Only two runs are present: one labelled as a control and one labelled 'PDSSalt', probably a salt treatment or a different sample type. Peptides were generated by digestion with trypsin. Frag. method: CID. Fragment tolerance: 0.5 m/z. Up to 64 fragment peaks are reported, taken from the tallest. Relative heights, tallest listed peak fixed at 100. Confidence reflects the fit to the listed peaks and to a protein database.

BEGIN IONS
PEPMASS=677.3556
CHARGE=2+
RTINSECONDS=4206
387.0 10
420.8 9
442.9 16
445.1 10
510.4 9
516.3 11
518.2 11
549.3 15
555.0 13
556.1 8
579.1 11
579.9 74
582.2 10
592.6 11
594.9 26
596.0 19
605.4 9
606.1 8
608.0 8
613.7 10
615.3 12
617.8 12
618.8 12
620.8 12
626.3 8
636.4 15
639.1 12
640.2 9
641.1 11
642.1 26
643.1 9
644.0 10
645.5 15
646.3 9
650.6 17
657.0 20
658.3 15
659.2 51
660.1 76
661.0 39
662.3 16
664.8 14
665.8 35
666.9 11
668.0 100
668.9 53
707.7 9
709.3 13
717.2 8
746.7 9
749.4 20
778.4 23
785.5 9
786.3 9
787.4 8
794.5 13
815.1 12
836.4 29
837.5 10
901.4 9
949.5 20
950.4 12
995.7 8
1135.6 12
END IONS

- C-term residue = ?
  Residue: lysine (K).

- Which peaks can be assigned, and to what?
  - y4, 549.3
- y6, 749.4
- y7, 836.4
- y8, 949.5
- y10, 1135.6
- b5, 518.2
- precursor-H2O(2+), 668.0
- y7 iso1, 837.5
- y8 iso1, 950.4

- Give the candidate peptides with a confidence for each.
  AFSVISSLDTWK (99%)

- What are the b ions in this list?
  b5.

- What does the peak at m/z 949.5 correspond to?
  Assignment for m/z 949.5: y8, i.e. the last 8 residues (ISSLDTWK), charge 1+.